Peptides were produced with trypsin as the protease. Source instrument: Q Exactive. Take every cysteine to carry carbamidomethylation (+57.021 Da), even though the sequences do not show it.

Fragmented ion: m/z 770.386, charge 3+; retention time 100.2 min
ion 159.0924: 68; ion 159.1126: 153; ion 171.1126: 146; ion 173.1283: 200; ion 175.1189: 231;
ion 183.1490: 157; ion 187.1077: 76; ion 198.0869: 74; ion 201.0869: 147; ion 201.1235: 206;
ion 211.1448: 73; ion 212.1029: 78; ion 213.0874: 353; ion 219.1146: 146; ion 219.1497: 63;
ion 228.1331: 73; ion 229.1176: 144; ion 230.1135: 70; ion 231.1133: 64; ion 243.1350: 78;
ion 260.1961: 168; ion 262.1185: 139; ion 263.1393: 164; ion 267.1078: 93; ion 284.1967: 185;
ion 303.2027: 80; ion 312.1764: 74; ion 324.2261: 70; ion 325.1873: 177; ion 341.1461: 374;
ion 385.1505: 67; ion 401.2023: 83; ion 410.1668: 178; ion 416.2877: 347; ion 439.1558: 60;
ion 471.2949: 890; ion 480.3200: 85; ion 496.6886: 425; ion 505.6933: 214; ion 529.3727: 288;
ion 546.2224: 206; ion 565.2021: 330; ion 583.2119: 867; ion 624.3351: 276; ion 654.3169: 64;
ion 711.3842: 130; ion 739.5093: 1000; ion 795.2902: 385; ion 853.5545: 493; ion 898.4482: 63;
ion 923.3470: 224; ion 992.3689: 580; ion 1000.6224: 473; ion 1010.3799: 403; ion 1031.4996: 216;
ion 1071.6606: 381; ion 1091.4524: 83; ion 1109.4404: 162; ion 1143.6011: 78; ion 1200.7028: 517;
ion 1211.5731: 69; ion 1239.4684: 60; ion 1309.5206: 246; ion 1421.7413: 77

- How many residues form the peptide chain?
  22 residues.

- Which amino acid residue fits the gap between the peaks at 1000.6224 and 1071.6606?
  The spacing of 71.0382 matches alanine (A), whose residue mass is 71.0371.

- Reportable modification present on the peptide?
  No, nothing to report.

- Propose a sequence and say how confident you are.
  {"HEGDGSPDQSVEAFNPILGVIK": 0.99}

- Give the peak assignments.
  159.1126 = int SV-CO, 171.1126 = int LG, 183.1490 = int PI-CO, 187.1077 = int SV, 201.0869 = int EA, 201.1235 = int VE-CO, 211.1448 = int PI, 212.1029 = int NP, 213.0874 = int PD, 219.1146 = int AF, 229.1176 = int VE, 260.1961 = y2, 262.1185 = int FN, 267.1078 = b2, 284.1967 = int ILG, 324.2261 = int PIL, 325.1873 = int NPI, 341.1461 = int PDQ, 416.2877 = y4, 439.1558 = b4, 480.3200 = int PILGV, 496.6886 = b10-H2O^2+, 505.6933 = b10^2+, 529.3727 = y5, 546.2224 = b11-H2O^2+, 565.2021 = b6-H2O, 583.2119 = b6, 739.5093 = y7, 795.2902 = b8, 853.5545 = y8, 923.3470 = b9, 992.3689 = b10-H2O, 1000.6224 = y9, 1010.3799 = b10, 1071.6606 = y10, 1091.4524 = b11-H2O, 1109.4404 = b11, 1200.7028 = y11, 1309.5206 = b13

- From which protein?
  3-keto-5-aminohexanoate cleavage protein (Pden_3578, A1B802), residues 54 to 75.

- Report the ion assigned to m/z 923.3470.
  mz=923.3470; ion=b9; description=the first 9 residues (HEGDGSPDQ), charge 1+

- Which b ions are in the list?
  b2, b4, b6, b8, b9, b10, b11 and b13.